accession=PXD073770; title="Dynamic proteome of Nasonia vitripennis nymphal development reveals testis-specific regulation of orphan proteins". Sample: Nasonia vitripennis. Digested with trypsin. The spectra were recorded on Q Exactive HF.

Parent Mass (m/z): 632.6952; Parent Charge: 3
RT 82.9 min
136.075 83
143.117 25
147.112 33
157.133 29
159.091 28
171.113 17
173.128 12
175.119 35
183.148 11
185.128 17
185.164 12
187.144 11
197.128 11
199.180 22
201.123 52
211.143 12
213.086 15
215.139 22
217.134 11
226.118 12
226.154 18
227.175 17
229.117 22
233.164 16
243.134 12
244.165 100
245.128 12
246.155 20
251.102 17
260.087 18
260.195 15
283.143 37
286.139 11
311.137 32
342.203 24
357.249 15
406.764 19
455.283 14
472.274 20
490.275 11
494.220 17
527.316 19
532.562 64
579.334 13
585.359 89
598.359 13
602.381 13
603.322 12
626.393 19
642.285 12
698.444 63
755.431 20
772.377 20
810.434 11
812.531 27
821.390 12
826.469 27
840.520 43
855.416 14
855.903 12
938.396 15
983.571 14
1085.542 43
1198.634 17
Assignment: GLDKIVEASGDLIIDIPK, probability 0.99
Mods: none
Chemical formula: C85H146N20O28
Theoretical neutral mass: 1895.0615 Da
Precursor mass error: +1.2 ppm
Bonds covered: 14 of 17
Protein: Eukaryotic translation initiation factor 4 gamma 3-like (A0A7M6UG08)
Protein positions: 848-865
Taxon: Nasonia vitripennis
Observed mass: 1895.064 Da
Order not shown by the fragments: G1-L2, K4-I5, G10-D11
Assigned peaks: 143.117 is a2, 147.112 is y1, 171.113 is b2, 226.154 is y2-18, 244.165 is y2, 260.087 is int(SGD), 286.139 is b3, 342.203 is int(IVE), 357.249 is y3, 455.283 is int(DLII), 472.274 is y4, 527.316 is b5, 585.359 is y5, 626.393 is b6, 698.444 is y6, 755.431 is b7, 826.469 is b8, 983.571 is y9, 1085.542 is b11, 1198.634 is b12